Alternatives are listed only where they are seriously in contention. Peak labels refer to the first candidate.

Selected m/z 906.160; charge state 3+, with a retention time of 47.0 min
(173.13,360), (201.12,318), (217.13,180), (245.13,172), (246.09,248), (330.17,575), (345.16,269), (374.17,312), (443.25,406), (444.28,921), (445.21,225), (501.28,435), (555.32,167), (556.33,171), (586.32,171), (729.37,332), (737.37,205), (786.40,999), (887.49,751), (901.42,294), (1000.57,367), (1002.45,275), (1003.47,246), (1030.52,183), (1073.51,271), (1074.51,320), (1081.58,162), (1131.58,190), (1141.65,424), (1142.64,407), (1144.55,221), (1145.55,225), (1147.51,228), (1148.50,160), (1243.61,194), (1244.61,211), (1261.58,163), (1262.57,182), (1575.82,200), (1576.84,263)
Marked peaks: {"444.28": "y(4)", "887.49": "y(8)", "1000.57": "y(9) +I", "1575.82": "y(14)", "201.12": "b(2) +SI", "330.17": "b(3) +E", "443.25": "b(4) +L", "556.33": "b(5) +I", "1141.65": "b(10)", "555.32": "y(5)-NH3", "173.13": "a(2)", "374.17": "PFE internal", "445.21": "PFEA internal"}
Possible identities:
#1 SIELITENKLPFEAMITDVQPLSK, 90%
Calculated monoisotopic mass: 2715.4405 Da | Backbone bonds with an ion: 8 of 23 | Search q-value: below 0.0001 | Protein match: L-threonine 3-dehydrogenase (Celly_0408, F0RIB7) | Position in protein: 292-315 | Species: Cellulophaga lytica | Neutral mass: 2715.458 Da
Probably co-isolated: NMVTGAAQMDGAILVVAATDGPMPQTR, 3+, precursor 905.78. Ions: b(2) 246.09, b(3) 345.16, y(4) 501.28, y(6) 729.37, y(8) 901.42, y(10) 1073.51, y(11) 1144.55, y(12) 1243.61

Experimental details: Species listed for the study: Cellulophaga lytica and Pseudosulfitobacter pseudonitzschiae. Sample conditions: material: cells from agar colonies; medium: RMAR agar (1.2% agar). The peptides come from proteins digested with trypsin. Precursors were fragmented using HCD; instrument: Orbitrap Exploris 480.